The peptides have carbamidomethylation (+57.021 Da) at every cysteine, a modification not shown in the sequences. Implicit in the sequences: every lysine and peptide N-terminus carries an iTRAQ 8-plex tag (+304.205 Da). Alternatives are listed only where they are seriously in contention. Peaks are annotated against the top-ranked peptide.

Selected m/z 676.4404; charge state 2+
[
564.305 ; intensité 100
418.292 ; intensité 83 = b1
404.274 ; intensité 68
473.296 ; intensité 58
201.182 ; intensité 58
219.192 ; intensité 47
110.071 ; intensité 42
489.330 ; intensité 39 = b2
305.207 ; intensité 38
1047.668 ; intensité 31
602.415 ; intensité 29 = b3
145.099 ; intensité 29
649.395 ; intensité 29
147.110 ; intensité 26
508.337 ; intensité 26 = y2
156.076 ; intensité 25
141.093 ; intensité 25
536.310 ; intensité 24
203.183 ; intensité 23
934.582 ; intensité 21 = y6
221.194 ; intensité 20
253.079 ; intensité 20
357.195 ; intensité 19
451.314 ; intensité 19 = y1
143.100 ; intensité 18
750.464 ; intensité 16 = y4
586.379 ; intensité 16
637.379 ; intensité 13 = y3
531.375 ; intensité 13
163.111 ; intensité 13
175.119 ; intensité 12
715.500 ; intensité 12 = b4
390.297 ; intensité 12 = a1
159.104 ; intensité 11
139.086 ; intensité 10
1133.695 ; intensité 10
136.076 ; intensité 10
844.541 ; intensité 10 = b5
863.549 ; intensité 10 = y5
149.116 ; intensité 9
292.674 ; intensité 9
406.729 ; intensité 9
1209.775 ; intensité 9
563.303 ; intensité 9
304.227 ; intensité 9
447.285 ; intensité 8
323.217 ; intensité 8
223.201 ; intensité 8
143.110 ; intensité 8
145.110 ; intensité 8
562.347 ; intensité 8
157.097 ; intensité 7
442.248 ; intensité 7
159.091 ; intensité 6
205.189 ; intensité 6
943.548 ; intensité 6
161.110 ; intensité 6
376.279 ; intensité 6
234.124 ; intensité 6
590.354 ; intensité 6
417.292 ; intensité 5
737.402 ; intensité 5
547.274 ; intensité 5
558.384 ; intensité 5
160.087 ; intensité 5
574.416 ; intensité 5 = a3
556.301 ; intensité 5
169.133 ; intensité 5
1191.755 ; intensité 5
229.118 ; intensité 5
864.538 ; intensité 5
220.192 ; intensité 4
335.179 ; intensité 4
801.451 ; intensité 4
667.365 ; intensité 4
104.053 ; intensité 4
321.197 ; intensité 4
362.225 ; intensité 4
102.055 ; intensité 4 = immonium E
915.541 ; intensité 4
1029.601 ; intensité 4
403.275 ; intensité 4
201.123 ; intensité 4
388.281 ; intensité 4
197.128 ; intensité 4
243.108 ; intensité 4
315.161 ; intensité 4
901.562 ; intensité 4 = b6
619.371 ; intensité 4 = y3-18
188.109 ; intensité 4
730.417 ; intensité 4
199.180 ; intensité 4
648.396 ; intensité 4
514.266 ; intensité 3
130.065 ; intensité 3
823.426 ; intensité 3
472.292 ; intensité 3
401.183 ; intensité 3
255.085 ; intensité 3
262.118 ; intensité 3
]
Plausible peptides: {"LALLEGK": "50%", "LALIEGK": "50%"}
These differ only by I and L, which have the same mass.

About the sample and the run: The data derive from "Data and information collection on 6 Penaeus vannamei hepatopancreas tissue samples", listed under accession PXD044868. Source organism: Penaeus vannamei. Recorded for this sample: material: hepatopancreas; treatment: white spot syndrome virus infection; time: 12 h post infection. The sample was digested using trypsin. Data were collected on Q Exactive HF.